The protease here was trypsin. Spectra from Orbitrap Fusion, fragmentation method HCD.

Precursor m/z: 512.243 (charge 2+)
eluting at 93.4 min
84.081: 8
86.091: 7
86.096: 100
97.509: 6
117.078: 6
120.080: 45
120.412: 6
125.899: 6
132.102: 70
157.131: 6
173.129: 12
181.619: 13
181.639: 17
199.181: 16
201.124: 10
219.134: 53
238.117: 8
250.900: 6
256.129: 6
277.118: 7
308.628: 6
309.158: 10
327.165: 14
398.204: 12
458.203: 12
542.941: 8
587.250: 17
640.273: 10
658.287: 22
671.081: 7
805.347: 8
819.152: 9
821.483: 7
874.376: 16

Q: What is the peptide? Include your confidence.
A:
1. APGTAMEFSL	high

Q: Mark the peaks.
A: y1 (132.102); y2 (219.134); b4 (327.165); b5 (398.204); b7 (658.287); b8 (805.347); y2-18 (201.124); b4-18 (309.158); b7-18 (640.273); b9-18 (874.376); internal PGT-18 (238.117); internal PGT (256.129); internal EF (277.118); internal PGTAM (458.203); internal PGTAME (587.250); immonium L/I (86.096); immonium F (120.080)